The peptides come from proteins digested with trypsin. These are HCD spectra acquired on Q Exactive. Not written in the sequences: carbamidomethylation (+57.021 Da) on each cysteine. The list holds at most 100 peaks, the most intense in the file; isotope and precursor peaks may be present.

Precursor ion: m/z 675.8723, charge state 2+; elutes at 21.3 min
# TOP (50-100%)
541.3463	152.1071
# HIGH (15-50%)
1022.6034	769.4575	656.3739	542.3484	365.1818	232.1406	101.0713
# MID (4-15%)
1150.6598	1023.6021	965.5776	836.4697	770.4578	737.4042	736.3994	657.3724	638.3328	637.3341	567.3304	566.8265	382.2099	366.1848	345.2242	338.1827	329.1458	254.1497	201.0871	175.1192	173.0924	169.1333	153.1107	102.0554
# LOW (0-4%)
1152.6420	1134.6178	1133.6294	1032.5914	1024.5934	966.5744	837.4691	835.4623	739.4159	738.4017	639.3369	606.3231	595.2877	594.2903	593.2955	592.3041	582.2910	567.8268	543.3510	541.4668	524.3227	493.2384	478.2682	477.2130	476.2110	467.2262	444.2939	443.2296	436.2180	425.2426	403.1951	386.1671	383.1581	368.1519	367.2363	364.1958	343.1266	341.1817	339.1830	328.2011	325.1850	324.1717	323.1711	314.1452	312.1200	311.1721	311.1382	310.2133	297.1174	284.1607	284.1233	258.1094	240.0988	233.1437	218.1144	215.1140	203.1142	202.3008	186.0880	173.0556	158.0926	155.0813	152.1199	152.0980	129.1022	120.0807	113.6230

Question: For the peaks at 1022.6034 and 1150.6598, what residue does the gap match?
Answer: Observed difference: 128.0564. Matching residue: glutamine (Q). Residue mass: 128.0586.

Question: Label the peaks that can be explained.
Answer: 175.1192 -> y_1 +R; 232.1406 -> y_2 +G; 345.2242 -> y_3 +I; 444.2939 -> y_4 +V; 541.3463 -> y_5 +P; 656.3739 -> y_6 +D; 769.4575 -> y_7 +L; 965.5776 -> y_8 +K[+68.0262]; 1022.6034 -> y_9 +G; 1150.6598 -> y_10 +Q; 201.0871 -> b_2 +AE; 329.1458 -> b_3 +Q; 386.1671 -> b_4 +G; 582.2910 -> b_5 +K[+68.0262]; 158.0926 -> y_1-NH3; 215.1140 -> y_2-NH3; 328.2011 -> y_3-NH3; 524.3227 -> y_5-NH3; 1133.6294 -> y_10-NH3; 566.8265 -> y_10-H2O 2+; 311.1382 -> b_3-H2O; 312.1200 -> b_3-NH3; 173.0924 -> a_2; 186.0880 -> int(QG); 240.0988 -> int(EQ-H2O); 254.1497 -> int(GK[+68.0262]); 258.1094 -> int(EQ); 310.2133 -> int(K[+68.0262]L); 367.2363 -> int(GK[+68.0262]L); 382.2099 -> int(QGK[+68.0262]); 425.2426 -> int(K[+68.0262]LD); 101.0713 -> imm. Q; 102.0554 -> imm. E; 233.1437 -> y_2 isotope; 542.3484 -> y_5 isotope; 543.3510 -> y_5 2nd isotope; 567.3304 -> y_10-H2O 2+ isotope; 567.8268 -> y_10-H2O 2+ 2nd isotope; 657.3724 -> y_6 isotope; 770.4578 -> y_7 isotope; 966.5744 -> y_8 isotope; 1023.6021 -> y_9 isotope

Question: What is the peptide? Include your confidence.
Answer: AEQGK[+68.0262]LDPVIGR
How sure: confident
Close rivals: none found

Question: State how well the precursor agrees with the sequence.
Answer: Expected m/z 675.8724; deviation -0.2 ppm.

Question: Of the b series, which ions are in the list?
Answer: b2, b3, b4 and b5.

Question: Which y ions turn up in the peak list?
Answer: y1, y2, y3, y4, y5, y6, y7, y8, y9 and y10.